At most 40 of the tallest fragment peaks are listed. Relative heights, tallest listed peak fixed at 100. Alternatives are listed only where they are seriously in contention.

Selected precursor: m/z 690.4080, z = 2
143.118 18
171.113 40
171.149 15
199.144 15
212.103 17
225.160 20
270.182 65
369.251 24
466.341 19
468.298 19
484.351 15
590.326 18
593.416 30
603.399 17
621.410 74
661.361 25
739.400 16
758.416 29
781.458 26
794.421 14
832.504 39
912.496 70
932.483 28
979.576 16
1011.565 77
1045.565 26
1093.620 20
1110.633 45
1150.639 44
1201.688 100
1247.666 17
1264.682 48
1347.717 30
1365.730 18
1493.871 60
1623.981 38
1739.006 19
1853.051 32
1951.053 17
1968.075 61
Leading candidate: VAVVVMDVVHLAK (high)
Modifications: none | Elemental formula: C63H110N16O16S | Matched intensity: 31% | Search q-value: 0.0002 | Protein match: RRP12-like protein (Rrp12, Q6P5B0) | Species: Mus musculus
Peak annotations: 468.30 [y4], 781.46 [y7], 912.50 [y8], 1011.57 [y9], 1110.63 [y10], 171.11 [b2], 270.18 [b3], 369.25 [b4], 1093.62 [y10-NH3], 143.12 [a2]

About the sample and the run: Sample from Mus musculus. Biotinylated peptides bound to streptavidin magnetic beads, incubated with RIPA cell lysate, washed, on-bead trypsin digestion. Sample details: strain: EGFP-SSC cell line; material: spermatogonial stem cell lysate; treatment: H3K9me2 peptide bait; time: 48 h differentiation co-culture; extract: biotin-streptavidin peptide pull-down, on-bead digest. Digestion of the proteins employed trypsin. MS used: Orbitrap Fusion Lumos. Where isotope peaks gave a fragment's charge, it was converted to its singly charged m/z.